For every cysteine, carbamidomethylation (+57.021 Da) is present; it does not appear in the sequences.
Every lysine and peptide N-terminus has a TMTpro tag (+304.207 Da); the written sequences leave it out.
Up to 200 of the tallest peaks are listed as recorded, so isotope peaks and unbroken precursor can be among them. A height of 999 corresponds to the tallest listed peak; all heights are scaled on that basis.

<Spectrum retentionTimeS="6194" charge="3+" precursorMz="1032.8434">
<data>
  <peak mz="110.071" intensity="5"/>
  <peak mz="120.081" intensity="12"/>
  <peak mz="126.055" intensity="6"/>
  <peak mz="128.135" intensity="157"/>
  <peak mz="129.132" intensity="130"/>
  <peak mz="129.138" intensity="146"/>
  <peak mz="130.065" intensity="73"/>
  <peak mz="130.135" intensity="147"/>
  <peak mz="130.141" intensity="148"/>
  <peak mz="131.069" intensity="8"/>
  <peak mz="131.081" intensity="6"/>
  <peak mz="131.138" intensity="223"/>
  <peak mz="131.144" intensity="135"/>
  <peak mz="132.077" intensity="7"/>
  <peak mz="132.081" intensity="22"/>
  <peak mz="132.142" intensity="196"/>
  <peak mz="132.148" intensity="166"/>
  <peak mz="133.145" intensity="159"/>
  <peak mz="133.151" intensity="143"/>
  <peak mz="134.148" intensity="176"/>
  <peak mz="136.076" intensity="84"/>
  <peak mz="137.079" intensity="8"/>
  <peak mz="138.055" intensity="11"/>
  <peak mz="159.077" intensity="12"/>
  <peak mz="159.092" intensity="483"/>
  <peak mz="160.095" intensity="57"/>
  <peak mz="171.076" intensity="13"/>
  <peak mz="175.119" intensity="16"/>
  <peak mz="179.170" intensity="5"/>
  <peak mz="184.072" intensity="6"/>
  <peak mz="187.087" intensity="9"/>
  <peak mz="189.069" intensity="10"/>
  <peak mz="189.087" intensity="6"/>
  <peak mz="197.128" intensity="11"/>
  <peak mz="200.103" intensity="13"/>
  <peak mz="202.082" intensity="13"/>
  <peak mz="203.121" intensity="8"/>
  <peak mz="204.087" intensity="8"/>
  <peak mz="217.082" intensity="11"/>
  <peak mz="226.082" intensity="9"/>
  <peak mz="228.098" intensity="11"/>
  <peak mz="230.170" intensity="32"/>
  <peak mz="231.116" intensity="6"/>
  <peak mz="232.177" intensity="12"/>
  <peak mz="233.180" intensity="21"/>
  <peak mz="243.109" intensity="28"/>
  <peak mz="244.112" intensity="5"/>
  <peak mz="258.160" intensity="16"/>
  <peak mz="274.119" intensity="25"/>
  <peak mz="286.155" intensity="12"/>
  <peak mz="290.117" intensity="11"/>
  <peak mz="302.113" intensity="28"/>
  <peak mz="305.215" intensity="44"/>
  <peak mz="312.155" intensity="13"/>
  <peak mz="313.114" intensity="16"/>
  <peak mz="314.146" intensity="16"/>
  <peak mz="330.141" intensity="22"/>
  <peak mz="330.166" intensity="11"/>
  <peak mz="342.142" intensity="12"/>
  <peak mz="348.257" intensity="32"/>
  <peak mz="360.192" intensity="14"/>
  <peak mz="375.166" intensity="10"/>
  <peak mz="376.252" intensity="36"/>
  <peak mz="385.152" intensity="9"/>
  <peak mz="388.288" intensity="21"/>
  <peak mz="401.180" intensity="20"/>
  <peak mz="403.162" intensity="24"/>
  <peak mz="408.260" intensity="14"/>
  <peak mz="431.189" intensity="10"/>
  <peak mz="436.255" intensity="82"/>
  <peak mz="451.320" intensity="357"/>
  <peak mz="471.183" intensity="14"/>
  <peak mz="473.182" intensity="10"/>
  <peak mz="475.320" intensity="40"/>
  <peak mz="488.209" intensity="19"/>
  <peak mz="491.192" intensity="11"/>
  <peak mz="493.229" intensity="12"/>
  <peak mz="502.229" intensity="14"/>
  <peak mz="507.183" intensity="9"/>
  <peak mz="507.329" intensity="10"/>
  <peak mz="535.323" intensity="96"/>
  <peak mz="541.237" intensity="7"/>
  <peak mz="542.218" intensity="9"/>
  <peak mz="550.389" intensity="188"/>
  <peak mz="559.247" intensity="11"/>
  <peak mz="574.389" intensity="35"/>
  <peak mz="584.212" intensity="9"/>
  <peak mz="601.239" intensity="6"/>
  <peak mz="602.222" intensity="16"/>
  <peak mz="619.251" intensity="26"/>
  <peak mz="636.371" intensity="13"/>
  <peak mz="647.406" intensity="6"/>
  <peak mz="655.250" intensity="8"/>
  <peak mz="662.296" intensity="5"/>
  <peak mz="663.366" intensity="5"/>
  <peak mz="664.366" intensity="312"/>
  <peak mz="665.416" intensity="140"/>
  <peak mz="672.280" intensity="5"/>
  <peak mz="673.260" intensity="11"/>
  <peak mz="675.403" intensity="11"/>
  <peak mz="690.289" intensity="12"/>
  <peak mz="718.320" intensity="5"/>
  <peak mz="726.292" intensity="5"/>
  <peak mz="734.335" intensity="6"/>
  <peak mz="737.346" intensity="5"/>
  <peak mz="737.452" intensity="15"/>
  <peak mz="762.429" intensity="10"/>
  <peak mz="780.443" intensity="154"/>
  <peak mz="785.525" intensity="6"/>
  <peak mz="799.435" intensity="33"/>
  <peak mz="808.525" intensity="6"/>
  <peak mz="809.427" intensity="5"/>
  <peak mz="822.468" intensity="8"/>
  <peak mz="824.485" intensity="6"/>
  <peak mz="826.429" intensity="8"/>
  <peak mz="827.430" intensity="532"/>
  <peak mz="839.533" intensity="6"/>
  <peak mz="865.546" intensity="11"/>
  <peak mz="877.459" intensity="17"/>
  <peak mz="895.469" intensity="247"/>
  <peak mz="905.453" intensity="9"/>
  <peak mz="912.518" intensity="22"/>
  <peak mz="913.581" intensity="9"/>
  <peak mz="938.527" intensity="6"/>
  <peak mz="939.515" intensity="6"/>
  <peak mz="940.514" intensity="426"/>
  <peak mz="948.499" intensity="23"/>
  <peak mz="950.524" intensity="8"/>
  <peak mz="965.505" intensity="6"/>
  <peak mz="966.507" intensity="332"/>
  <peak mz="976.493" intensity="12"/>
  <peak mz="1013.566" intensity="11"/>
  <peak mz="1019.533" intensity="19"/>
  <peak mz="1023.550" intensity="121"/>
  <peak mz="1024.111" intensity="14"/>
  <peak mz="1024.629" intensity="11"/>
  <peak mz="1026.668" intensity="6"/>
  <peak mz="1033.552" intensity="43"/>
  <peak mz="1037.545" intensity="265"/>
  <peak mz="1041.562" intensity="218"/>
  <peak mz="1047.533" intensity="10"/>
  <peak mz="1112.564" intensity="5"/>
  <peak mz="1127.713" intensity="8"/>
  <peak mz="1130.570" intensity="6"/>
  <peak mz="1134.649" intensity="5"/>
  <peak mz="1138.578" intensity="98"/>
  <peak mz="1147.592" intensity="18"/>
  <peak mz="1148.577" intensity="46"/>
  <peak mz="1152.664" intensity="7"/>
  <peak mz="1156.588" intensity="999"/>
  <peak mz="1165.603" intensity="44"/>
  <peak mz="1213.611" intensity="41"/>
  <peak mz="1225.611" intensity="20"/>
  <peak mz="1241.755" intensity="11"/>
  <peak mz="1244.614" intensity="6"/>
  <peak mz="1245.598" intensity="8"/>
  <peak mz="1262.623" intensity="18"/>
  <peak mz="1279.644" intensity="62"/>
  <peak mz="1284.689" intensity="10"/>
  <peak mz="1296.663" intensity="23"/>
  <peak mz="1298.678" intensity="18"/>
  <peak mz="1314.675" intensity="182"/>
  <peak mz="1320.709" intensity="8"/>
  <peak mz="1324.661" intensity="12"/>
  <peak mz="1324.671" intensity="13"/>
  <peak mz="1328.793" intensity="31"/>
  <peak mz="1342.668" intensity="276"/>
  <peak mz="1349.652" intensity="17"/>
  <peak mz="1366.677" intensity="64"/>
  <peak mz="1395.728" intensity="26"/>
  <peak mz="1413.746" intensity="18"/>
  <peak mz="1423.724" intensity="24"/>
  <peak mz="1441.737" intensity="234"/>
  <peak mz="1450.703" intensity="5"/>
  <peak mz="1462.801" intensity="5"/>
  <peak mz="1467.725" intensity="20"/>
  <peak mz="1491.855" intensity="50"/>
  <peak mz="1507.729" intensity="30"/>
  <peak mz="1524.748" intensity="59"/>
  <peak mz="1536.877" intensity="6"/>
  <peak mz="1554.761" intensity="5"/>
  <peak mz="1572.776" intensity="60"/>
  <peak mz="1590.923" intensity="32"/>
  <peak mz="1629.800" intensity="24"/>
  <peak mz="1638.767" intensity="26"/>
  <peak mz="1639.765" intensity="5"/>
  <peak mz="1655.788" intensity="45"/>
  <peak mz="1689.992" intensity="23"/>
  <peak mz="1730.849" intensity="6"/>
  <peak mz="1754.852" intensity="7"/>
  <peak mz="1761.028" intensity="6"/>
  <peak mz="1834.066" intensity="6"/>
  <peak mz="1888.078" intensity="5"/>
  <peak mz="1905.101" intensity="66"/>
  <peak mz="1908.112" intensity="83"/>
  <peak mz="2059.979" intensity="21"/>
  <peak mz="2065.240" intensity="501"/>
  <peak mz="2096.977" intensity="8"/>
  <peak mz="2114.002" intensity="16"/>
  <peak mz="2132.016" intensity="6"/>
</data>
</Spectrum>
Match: MVEYLTDWVMGTSNQAADDDVK, 99%
Modifications: only the fixed ones; Formula: C122[13C]14H212N28[15N]4O45S2; Theoretical neutral mass: 3095.5077 Da; Precursor error: +0.2 ppm; Share of listed intensity explained: 82%; Observed mass: 3095.508 Da
Assigned peaks: 1156.588: b_7 | 827.430: b_4 | 159.092: W immonium | 940.514: b_5 | 451.320: y_1 | 966.507: y_6 | 664.366: b_3 | 1342.668: b_8 | 1037.545: y_7 | 895.469: y_5 | 1441.737: b_9 | 131.138: reporter ion | 1041.562: b_6 | 132.142: reporter ion | 550.389: y_2 | 1314.675: a_8 | 134.148: reporter ion | 132.148: reporter ion | 133.145: reporter ion | 128.135: reporter ion | 780.443: y_4 | 130.141: reporter ion | 130.135: reporter ion | 129.138: reporter ion | 133.151: reporter ion | 665.416: y_3 | 131.144: reporter ion | 129.132: reporter ion | 1023.550: b_6-H2O | 1138.578: b_7-H2O | 535.323: b_2 | 136.076: Y immonium | 436.255: b_1 | 1366.677: y_10 | 1279.644: y_9 | 1572.776: b_10 | 1524.748: y_12 | 160.095: W immonium M+1 | 1148.577: y_8-NH3 | 1655.788: y_13 | 1165.603: y_8 | 305.215: cleaved tag | 799.435: a_4 | 1507.729: y_12-NH3 | 243.109: internal NQ | 302.113: internal DW | 1638.767: y_13-NH3 | 274.119: internal DW-CO | 403.162: internal TDW | 1629.800: b_11 | 1423.724: b_9-H2O | 948.499: y_6-H2O | 912.518: a_5 | 330.141: internal SNQ | 2059.979: b_15 | 401.180: internal DWV | 1467.725: y_11 | 1019.533: y_7-H2O | 1262.623: y_9-NH3 | 1147.592: y_8-H2O | 1413.746: a_9 | 877.459: y_5-H2O | 1349.652: y_10-NH3 | 2114.002: b_16-NH3 | 258.160: internal WV-CO | 314.146: internal NQA | 502.229: internal TDWV | 408.260: a_1 | 171.076: internal TS-H2O | 312.155: internal LTD-H2O | 636.371: a_3 | 202.082: internal SN | 200.103: internal QA | 159.077: internal GT | 493.229: internal YLTD | 1324.661: b_8-H2O | 286.155: internal WV | 330.166: internal LTD | 217.082: internal TD | 1013.566: a_6 | 290.117: internal MGT | 431.189: internal TSNQ | 762.429: y_4-H2O | 507.329: a_2 | 189.069: internal MG | 385.152: internal TDW-H2O | 203.121: internal VM-CO | 137.079: Y immonium M+1 | 1754.852: y_14 | 184.072: internal SN-H2O | 1730.849: b_12 | 231.116: internal VM | 647.406: y_3-H2O | 189.087: internal TS | 131.081: internal GT-CO | 1554.761: b_10-H2O | 1450.703: y_11-NH3 | 1639.765: y_13-NH3 M+1 | 244.112: internal NQ M+1
Likely interfering peptide: QEIFQEQLAAVPEFQGLGPLFK [z=3] - 675.403: b_3 | 808.525: y_4 | 822.468: b_4 | 865.546: y_5 | 950.524: b_5 | 1320.709: b_8 | 1536.877: y_11

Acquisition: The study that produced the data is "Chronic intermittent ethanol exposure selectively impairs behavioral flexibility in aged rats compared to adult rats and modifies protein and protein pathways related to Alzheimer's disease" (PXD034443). Sample from Rattus norvegicus. Protease for the digest: trypsin. Spectra were acquired on Q Exactive HF.